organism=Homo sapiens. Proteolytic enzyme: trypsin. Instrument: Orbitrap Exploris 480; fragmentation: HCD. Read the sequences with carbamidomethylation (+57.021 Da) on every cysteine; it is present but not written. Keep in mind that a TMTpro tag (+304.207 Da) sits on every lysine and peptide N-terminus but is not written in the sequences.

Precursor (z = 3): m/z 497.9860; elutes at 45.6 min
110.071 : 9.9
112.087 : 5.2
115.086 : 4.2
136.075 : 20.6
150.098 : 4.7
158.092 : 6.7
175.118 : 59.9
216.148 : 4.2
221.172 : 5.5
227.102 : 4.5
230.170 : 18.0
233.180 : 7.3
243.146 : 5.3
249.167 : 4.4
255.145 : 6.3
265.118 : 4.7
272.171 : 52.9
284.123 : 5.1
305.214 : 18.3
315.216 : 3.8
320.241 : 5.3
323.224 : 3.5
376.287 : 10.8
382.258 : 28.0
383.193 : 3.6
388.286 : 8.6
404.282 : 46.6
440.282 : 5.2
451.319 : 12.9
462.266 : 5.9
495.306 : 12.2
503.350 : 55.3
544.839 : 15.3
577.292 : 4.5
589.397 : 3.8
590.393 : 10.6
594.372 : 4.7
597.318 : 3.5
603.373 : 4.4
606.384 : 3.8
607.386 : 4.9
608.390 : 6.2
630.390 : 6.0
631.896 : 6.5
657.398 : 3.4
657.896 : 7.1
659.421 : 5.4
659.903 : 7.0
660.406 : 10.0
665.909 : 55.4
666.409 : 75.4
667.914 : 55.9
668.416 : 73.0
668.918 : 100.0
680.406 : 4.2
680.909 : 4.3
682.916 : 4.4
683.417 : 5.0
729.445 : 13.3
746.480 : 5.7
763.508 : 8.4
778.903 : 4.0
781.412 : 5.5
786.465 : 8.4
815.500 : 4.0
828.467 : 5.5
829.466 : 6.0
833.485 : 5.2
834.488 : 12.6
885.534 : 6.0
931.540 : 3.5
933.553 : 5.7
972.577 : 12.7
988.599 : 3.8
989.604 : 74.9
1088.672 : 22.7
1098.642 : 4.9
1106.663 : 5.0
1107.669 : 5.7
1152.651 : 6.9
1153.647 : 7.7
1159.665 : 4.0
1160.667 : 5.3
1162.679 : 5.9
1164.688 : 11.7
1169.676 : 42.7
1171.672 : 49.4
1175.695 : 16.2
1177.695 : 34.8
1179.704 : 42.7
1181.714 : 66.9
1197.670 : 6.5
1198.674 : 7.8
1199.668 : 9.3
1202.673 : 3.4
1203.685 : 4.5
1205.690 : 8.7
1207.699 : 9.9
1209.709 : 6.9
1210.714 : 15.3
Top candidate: VVPEGVKR
Estimated confidence: very strong
Calculated monoisotopic mass: 1490.9430 Da
Matched intensity: 29%
Cleavages seen: 6 of 7
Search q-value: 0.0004
Organism: Homo sapiens
Order taken from the database: P3-E4
Fragment annotation: 112.087 imm. R-NH3 | 158.092 y1-NH3 | 175.118 y1 | 284.123 internal PEG | 305.214 intact tag | 376.287 a1 | 382.258 y4++ | 383.193 internal VPEG | 404.282 b1 | 495.306 y6++ | 503.350 b2 | 544.839 y7++ | 589.397 internal GVK | 590.393 y2-NH3 | 659.421 b7++ | 729.445 b4 | 746.480 y4-NH3 | 763.508 y4 | 786.465 b5 | 885.534 b6 | 972.577 y6-NH3 | 989.604 y6 | 1088.672 y7